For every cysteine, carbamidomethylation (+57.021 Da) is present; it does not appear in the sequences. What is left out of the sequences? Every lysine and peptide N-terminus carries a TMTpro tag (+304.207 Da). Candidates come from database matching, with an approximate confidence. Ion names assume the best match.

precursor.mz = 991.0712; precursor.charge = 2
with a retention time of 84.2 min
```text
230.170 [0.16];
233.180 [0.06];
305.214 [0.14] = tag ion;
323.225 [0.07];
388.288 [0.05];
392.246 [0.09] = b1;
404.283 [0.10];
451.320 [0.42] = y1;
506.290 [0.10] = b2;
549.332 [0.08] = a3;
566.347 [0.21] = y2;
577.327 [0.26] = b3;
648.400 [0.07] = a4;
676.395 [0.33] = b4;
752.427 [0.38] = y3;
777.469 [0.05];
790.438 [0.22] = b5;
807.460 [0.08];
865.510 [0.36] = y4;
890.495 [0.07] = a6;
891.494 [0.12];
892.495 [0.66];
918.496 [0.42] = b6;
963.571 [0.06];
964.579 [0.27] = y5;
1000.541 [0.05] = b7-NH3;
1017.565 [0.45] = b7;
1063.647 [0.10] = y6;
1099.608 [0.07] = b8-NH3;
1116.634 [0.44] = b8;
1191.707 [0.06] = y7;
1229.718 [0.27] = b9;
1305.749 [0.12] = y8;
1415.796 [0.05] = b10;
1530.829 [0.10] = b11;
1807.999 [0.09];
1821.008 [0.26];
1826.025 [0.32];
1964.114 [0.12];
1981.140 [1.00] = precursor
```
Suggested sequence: SNAVNQVVLWDK
Assignment confidence: 0.99
Molecular formula: C77[13C]14H147N19[15N]4O25 | Calculated monoisotopic mass: 1980.1290 Da | Precursor error: -0.6 ppm | Neutral mass: 1980.128 Da

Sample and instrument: Species of origin: Rattus norvegicus. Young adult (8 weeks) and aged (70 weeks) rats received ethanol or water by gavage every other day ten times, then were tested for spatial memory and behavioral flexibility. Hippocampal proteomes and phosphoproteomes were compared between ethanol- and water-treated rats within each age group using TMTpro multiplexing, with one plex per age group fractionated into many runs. Experimental condition: material: hippocampus; time: young adult (8 weeks old at start); tmt mix: ethanol gavage and water gavage rats; fraction: 9. Cleaved with trypsin. The data come from Q Exactive HF.